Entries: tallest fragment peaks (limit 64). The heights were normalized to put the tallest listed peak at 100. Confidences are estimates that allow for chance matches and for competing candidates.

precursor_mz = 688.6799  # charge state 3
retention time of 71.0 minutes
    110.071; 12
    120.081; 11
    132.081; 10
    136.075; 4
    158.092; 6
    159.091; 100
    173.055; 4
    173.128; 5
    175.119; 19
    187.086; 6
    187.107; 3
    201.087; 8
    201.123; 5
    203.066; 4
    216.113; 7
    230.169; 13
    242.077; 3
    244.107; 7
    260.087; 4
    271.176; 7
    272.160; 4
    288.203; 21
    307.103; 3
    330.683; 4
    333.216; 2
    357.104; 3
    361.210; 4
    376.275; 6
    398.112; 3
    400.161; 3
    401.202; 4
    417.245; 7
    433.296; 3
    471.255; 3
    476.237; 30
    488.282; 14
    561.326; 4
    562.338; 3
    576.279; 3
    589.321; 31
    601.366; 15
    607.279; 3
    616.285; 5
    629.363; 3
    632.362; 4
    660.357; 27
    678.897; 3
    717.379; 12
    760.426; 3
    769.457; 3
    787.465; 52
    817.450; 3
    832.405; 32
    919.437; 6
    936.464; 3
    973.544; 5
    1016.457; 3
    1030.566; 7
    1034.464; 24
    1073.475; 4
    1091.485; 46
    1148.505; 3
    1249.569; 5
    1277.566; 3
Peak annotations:
y1 +R	175.119
y2 +L	288.203
y3 +E	417.245
y4 +A	488.282
y5 +L	601.366
y7 +VS	787.465
y8 +W	973.544
y9 +G	1030.566
b1 +[+229.1629]-M	361.210
b2 +D	476.237
b3 +L	589.321
b4 +A	660.357
b5 +G	717.379
b6 +D	832.405
b7 +S	919.437
b8 +D	1034.464
b9 +G	1091.485
b10 +W	1277.566
y1-NH3	158.092
y2-NH3	271.176
y4-NH3	471.255
y7-H2O	769.457
b8-H2O	1016.457
b9-H2O	1073.475
a1	333.216
a3	561.326
a4	632.362
a10	1249.569
internal GD	173.055
internal SL-CO	173.128
internal VS	187.107
internal AE	201.087
internal SL	201.123
internal DS	203.066
internal GW-CO	216.113
internal GDS-H2O	242.077
internal GW	244.107
internal GDS	260.087
internal SLA	272.160
internal SLAE	401.202
imm W	159.091
cleaved tag	230.169
Top candidate: [+229.1629]-MDLAGDSDGWVSLAELR [0.99]
Elemental formula: C86[13C]4H143N22[15N]O30S
Error: -0.9 ppm
Backbone bonds with an ion: 15 of 16
Order not fixed by the main ion series: V11-S12

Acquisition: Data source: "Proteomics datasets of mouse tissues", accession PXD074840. The sample was taken from Mus musculus. Tissue-resolved proteome and N-glycoproteome atlas of adult male and female C57BL/6N mice across many tissues. Each tissue was analysed as a TMT 11-plex set of five males and five females plus a pooled reference. Sample conditions: strain: C57BL/6N; sex: male and female mixed in TMT set. enzyme=trypsin. Fragment spectra were generated by HCD and measured on Orbitrap Exploris 240.